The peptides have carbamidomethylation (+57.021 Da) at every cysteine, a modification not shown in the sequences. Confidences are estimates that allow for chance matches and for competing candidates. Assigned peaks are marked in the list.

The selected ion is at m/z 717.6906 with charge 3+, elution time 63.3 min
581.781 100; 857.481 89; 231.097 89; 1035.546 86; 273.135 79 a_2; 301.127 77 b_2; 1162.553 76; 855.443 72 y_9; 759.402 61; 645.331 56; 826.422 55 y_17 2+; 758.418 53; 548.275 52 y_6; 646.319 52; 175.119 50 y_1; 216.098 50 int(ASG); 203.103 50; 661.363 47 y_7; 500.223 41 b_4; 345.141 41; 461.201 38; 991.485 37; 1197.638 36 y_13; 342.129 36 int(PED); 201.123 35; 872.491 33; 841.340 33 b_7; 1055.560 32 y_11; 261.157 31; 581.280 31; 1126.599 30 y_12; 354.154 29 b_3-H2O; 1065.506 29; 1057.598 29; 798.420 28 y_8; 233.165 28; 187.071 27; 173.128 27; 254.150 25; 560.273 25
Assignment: HYAQPEDIAATVGHLASASGR
Est. probability: 99%
PTMs: none; Molecular formula: C92H143N29O31; Monoisotopic mass: 2150.0505 Da; Precursor error: -0.2 ppm; Matched intensity: 39%; Backbone bonds with an ion: 11 of 20; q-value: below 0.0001; Precursor neutral mass: 2150.050 Da; Residues whose order the peaks leave open: H1-Y2, A3-Q4, P5-D7, T11-V12, A16-G20

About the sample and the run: The biological material was derived from Myxococcus xanthus DK 1622. Proteolytic enzyme: trypsin. Note that the instrument was Q Exactive.